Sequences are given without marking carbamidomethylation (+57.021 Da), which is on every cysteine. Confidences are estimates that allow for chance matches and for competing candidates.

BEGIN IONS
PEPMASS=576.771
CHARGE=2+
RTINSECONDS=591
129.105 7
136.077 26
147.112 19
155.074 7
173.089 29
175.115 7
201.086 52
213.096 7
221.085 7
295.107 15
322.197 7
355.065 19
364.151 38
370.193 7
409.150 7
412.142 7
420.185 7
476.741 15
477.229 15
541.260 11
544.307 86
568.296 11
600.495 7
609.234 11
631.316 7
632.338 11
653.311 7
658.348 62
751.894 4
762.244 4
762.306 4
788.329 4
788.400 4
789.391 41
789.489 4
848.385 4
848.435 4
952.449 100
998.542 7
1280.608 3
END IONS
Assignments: [(147.112, "y1"), (544.307, "y6"), (658.348, "y7"), (789.391, "y8"), (952.449, "y9"), (541.260, "y10 2+"), (201.086, "b2"), (364.151, "b3"), (609.234, "b5"), (173.089, "a2"), (409.150, "int(YMN)"), (136.077, "imm Y")]
Leading candidate: AEYMNPGGSVK - very high
Mods: none; Matched intensity: 69%; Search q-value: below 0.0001; Measured neutral mass: 1151.527 Da; Order not shown by the fragments: P6-V10

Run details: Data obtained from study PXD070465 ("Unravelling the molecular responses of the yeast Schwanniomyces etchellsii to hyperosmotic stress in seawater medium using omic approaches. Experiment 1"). The proteins had been digested by trypsin. Instrument of acquisition: TripleTOF 6600+.